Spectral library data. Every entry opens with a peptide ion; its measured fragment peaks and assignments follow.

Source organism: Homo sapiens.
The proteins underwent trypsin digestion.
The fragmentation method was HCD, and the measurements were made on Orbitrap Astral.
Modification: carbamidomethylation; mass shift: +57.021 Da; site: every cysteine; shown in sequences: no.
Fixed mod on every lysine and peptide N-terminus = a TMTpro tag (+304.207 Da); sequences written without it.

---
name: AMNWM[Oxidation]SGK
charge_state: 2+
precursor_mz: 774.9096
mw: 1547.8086
mz: [110.071, 136.076, 168.064, 175.118, 185.063, 194.653, 200.102, 200.140, 214.138, 216.098, 227.103, 230.169, 232.111, 241.080, 246.089, 282.109, 301.128, 302.096, 305.220, 311.626, 323.226, 334.191, 348.264, 366.175, 375.250, 376.251, 388.286, 439.099, 455.259, 506.226, 507.290, 508.350, 518.325, 522.356, 524.698, 548.384, 579.360, 581.283, 592.325, 592.386, 593.338, 593.399, 595.373, 621.337, 624.282, 677.378, 678.413, 684.394, 711.841, 714.344, 714.379, 722.878, 742.909, 750.429, 753.533, 757.385, 762.898, 779.419, 786.963, 790.400, 790.650, 805.426, 807.410, 827.921, 854.054, 864.493, 869.436, 878.885, 881.458, 883.399, 889.407, 903.047, 917.462, 944.787, 954.447, 956.546, 975.987, 978.537, 1000.428, 1014.734, 1024.423, 1047.452, 1081.569, 1093.544, 1110.581, 1160.578, 1164.546, 1239.687, 1245.628, 1257.652, 1310.672, 1323.684, 1324.691, 1330.693, 1347.787, 1387.697, 1395.668, 1436.165, 1676.865, 1789.912]
intensity: [33, 27, 10, 15, 15, 13, 12, 19, 13, 12, 13, 56, 11, 32, 14, 16, 11, 10, 39, 13, 31, 17, 22, 13, 16, 70, 20, 14, 11, 13, 53, 37, 14, 20, 13, 12, 10, 22, 15, 10, 16, 28, 100, 55, 10, 11, 36, 27, 22, 21, 25, 16, 17, 13, 16, 24, 21, 53, 80, 49, 48, 29, 55, 12, 37, 12, 14, 36, 11, 12, 19, 41, 12, 28, 14, 13, 22, 17, 13, 18, 12, 16, 17, 11, 11, 15, 14, 14, 13, 19, 22, 16, 46, 24, 12, 28, 10, 33, 12, 21]
ion: [null, null, null, null, null, null, null, null, null, null, null, null, null, null, null, null, null, null, null, null, null, null, null, null, null, "b1", null, null, null, null, "b2", null, null, null, null, null, null, null, null, null, "a3", null, "y3", "b3", null, null, "y4-64", null, null, null, null, null, "prec-64(2+)", null, null, null, null, "a4", null, null, null, null, "b4", null, null, "y5-64", null, null, null, null, null, null, null, null, "b5", null, null, "y6-64", null, null, null, null, null, null, null, null, null, null, null, null, null, null, null, null, null, null, null, null, null, null]
Confidence: 0.99

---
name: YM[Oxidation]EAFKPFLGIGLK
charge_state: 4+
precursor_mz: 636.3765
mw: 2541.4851
mz: [120.080, 143.117, 171.112, 175.119, 214.118, 217.132, 228.137, 230.170, 245.128, 284.146, 303.700, 305.213, 308.160, 340.682, 355.216, 358.213, 371.704, 372.682, 373.180, 373.676, 380.733, 388.286, 390.302, 395.758, 397.181, 399.692, 408.196, 415.230, 440.285, 451.318, 461.300, 465.331, 468.276, 501.326, 505.329, 511.830, 521.289, 553.298, 564.402, 580.376, 585.327, 608.024, 616.323, 621.426, 639.317, 640.061, 641.690, 642.963, 645.426, 648.253, 651.888, 652.883, 655.133, 661.038, 665.882, 677.296, 684.391, 693.442, 693.902, 696.283, 697.880, 744.351, 744.896, 755.383, 774.909, 777.420, 787.945, 791.526, 804.932, 812.949, 815.392, 819.944, 827.979, 843.863, 844.988, 865.309, 873.493, 875.543, 876.481, 876.987, 885.541, 892.417, 905.003, 912.255, 915.536, 925.964, 940.559, 947.546, 965.738, 970.501, 1021.495, 1054.644, 1095.594, 1123.136, 1127.213, 1134.548, 1170.629, 1181.884, 1351.205, 1370.637]
intensity: [36, 10, 9, 4, 4, 24, 8, 13, 38, 6, 6, 35, 22, 16, 7, 11, 5, 12, 4, 8, 5, 35, 5, 7, 6, 5, 6, 5, 8, 87, 7, 5, 34, 7, 4, 8, 7, 6, 31, 13, 7, 10, 7, 92, 6, 6, 5, 4, 6, 10, 8, 10, 8, 7, 32, 5, 13, 5, 7, 4, 100, 19, 5, 5, 6, 10, 8, 7, 13, 6, 11, 14, 7, 18, 5, 16, 6, 6, 8, 12, 5, 7, 10, 7, 8, 6, 5, 9, 5, 5, 7, 5, 9, 5, 7, 6, 11, 5, 6, 5]
ion: ["Imm-F", null, null, null, null, null, null, null, null, null, null, "tag ion", null, null, null, "internal-PFL", null, null, null, null, null, null, null, null, null, null, null, "internal-PFLG", "a1", "y1", null, null, "b1", null, null, null, null, null, "y2", null, null, null, null, "y3", null, null, null, null, null, null, null, null, null, null, null, null, null, null, null, null, "b6(2+)", "b3", null, null, null, null, null, "y5", null, null, "b4", "b8(2+)", null, null, null, null, null, null, "b9(2+)", "b9(2+) M+1", null, null, "b10(2+)", null, null, null, null, null, null, null, null, null, null, null, null, null, null, null, null, null]
Confidence: 0.99

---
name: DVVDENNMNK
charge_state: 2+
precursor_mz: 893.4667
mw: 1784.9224
mz: [125.308, 143.081, 157.107, 173.148, 175.120, 183.075, 190.165, 195.077, 198.085, 210.105, 232.177, 268.134, 303.137, 305.213, 323.223, 337.149, 337.205, 344.159, 350.147, 360.135, 361.114, 361.188, 370.135, 373.148, 385.219, 388.180, 388.290, 395.243, 405.223, 420.136, 420.242, 421.177, 427.228, 433.287, 435.287, 438.125, 451.323, 463.177, 464.253, 471.163, 484.132, 487.221, 489.275, 491.311, 495.746, 496.170, 498.218, 519.309, 521.282, 547.352, 551.254, 561.332, 565.311, 565.360, 600.368, 618.376, 622.235, 646.442, 662.300, 688.280, 690.369, 691.334, 692.565, 732.408, 765.267, 772.289, 772.389, 776.391, 785.338, 789.418, 794.467, 810.445, 829.323, 849.397, 857.903, 871.944, 875.442, 884.955, 937.258, 970.470, 976.488, 999.593, 1018.490, 1047.572, 1073.534, 1081.382, 1129.578, 1141.528, 1163.647, 1206.550, 1276.551, 1290.580, 1301.549, 1366.721, 1481.764, 1572.786, 1584.859, 1607.796, 1613.797, 1624.802]
intensity: [7, 10, 15, 17, 33, 11, 9, 20, 16, 16, 9, 8, 15, 21, 12, 7, 19, 11, 14, 8, 19, 20, 14, 7, 8, 8, 36, 12, 7, 9, 55, 9, 8, 9, 12, 13, 31, 31, 10, 10, 10, 8, 12, 23, 35, 15, 9, 52, 14, 11, 10, 8, 11, 8, 10, 28, 18, 12, 13, 11, 9, 12, 100, 28, 14, 17, 26, 9, 10, 19, 18, 23, 16, 16, 23, 28, 17, 22, 10, 25, 29, 17, 12, 11, 13, 11, 12, 12, 22, 18, 11, 18, 10, 13, 11, 9, 14, 11, 15, 10]
ion: [null, null, null, null, null, null, null, null, null, null, null, null, null, "tag ion", null, null, null, null, null, null, null, null, null, null, null, null, null, null, null, null, "b1", null, null, null, null, null, "y1", null, null, null, null, null, null, "a2", null, null, null, "b2", null, "y2-18", null, null, null, "y2", "b3-18", "b3", null, null, null, null, null, null, null, null, null, null, null, null, null, null, null, "y4", null, null, null, null, null, "prec-17(2+)", null, null, "b6", null, null, null, null, null, null, null, null, null, null, null, null, null, null, null, null, null, null, null]
Confidence: 0.98